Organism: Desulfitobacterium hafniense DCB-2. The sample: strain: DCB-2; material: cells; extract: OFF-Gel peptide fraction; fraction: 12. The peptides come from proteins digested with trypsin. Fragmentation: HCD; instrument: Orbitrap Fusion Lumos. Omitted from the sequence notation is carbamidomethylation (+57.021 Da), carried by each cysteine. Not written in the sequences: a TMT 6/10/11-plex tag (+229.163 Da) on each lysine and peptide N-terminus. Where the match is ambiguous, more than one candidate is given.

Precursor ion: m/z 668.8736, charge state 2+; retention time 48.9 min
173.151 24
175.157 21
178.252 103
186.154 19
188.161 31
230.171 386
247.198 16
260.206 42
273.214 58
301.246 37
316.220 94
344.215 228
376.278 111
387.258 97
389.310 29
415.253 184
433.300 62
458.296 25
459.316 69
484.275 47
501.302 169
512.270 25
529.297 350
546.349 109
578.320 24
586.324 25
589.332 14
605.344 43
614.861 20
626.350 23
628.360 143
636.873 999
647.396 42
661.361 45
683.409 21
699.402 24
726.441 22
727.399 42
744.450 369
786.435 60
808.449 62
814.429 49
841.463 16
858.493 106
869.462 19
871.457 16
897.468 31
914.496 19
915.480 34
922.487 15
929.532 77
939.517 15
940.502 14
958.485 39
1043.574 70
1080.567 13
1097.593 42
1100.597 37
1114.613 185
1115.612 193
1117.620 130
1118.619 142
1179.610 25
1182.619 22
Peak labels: 230.171 cleaved tag, 316.220 a1, 344.215 b1, 376.278 y1, 387.258 a2, 415.253 b2, 459.316 y2-CH4SO, 501.302 a3, 512.270 b3-NH3, 529.297 b3, 546.349 y3-CH4SO, 626.350 b4, 636.873 p-CH4SO 2+, 647.396 y4-CH4SO, 699.402 a5, 727.399 b5, 744.450 y5-CH4SO, 786.435 a6, 808.449 y5, 814.429 b6, 858.493 y6-CH4SO, 897.468 b7-CH4SO, 922.487 y6, 929.532 y7-CH4SO
Possible identities:
  NANPTSM(+15.99)K, 0.99
Chemical formula: C50[13C]8H99N13[15N]2O18S; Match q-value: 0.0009; Organism: Desulfitobacterium hafniense; Measured neutral mass: 1335.733 Da; Cleavage: one end was not made by the enzyme; Stretches of unproven order: none